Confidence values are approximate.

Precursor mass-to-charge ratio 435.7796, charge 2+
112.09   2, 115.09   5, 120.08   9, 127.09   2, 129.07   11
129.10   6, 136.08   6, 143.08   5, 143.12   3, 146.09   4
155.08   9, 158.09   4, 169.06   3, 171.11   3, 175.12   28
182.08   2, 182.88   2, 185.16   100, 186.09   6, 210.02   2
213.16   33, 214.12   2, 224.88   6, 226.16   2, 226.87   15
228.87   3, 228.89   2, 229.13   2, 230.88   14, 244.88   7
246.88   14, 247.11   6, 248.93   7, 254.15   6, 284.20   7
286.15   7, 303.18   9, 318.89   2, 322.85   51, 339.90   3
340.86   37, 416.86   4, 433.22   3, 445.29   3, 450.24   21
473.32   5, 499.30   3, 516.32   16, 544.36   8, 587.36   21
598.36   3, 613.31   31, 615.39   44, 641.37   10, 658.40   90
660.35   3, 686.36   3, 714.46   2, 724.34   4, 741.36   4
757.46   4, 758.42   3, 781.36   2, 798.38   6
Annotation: 175.12: y1 +R, 445.29: y3 +K[+43.0058]V, 516.32: y4 +A, 587.36: y5 +A, 658.40: y6 +A, 757.46: y7 +V, 213.16: b2 +LV, 284.20: b3 +A, 158.09: y1-NH3, 499.30: y4-NH3, 641.37: y6-NH3, 185.16: a2, 115.09: int AA-CO, 143.08: int AA, 143.12: int VA-CO, 171.11: int VA, 214.12: int AAA, 112.09: R-NH3 immonium
Proposed sequence: LVAAAK[+43.0058]VR
How sure: 90%
Competing matches: n/a
Calculated mass: 869.5447 Da
Precursor error: -0.0 ppm
Share of listed intensity explained: 46%
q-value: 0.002
Order not shown by the fragments: K6-V7

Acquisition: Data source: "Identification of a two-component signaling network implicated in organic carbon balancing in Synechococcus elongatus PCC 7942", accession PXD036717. Sample species: Synechococcus elongatus PCC 7942 = FACHB-805. Sample details: strain: PCC 7942; material: cells; genotype: sucrose export strain (CscB-SPS); extract: streptavidin-enriched biotinylated proteins; comparison: ManS-APEX2 bait versus parent strain without fusion. Proteins were proteolysed with trypsin. Acquisition was done on Q Exactive. Where isotope peaks gave a fragment's charge, it was converted to its singly charged m/z.